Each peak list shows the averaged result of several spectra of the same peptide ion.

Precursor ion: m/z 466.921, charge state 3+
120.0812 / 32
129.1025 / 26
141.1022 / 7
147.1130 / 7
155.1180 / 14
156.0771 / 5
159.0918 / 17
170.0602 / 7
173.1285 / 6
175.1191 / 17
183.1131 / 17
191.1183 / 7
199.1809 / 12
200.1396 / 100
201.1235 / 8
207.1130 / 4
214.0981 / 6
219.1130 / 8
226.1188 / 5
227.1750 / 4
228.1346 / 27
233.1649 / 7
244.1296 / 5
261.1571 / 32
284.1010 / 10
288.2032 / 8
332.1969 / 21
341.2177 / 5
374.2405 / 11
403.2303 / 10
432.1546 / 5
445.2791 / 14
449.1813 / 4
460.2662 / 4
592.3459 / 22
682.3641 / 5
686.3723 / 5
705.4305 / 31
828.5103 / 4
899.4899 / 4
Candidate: ISFAGQLHAALDR [probable, 90%]
Mods: none | Calculated mass: 1397.7415 Da | Share of listed intensity explained: 17% | Source protein: Flagellar hook-basal body complex protein FliE (fliE, P0A8T5) | Protein's organism: Escherichia coli
Explained peaks:
120.0812 / 32 "imm F"
129.1025 / 26 "unassigned"
141.1022 / 7 "unassigned"
147.1130 / 7 "unassigned"
155.1180 / 14 "unassigned"
156.0771 / 5 "unassigned"
159.0918 / 17 "unassigned"
170.0602 / 7 "unassigned"
173.1285 / 6 "a(2)"
175.1191 / 17 "y(1)"
183.1131 / 17 "b(2)-H2O"
191.1183 / 7 "unassigned"
199.1809 / 12 "unassigned"
200.1396 / 100 "unassigned"
201.1235 / 8 "b(2)"
207.1130 / 4 "unassigned"
214.0981 / 6 "unassigned"
219.1130 / 8 "unassigned"
226.1188 / 5 "unassigned"
227.1750 / 4 "unassigned"
228.1346 / 27 "unassigned"
233.1649 / 7 "unassigned"
244.1296 / 5 "unassigned"
261.1571 / 32 "unassigned"
284.1010 / 10 "unassigned"
288.2032 / 8 "unassigned"
332.1969 / 21 "unassigned"
341.2177 / 5 "unassigned"
374.2405 / 11 "unassigned"
403.2303 / 10 "y(3)"
432.1546 / 5 "unassigned"
445.2791 / 14 "unassigned"
449.1813 / 4 "unassigned"
460.2662 / 4 "unassigned"
592.3459 / 22 "unassigned"
682.3641 / 5 "y(6)"
686.3723 / 5 "unassigned"
705.4305 / 31 "unassigned"
828.5103 / 4 "unassigned"
899.4899 / 4 "unassigned"

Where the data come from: The sample originates from Escherichia coli. The spectra were recorded with HCD fragmentation.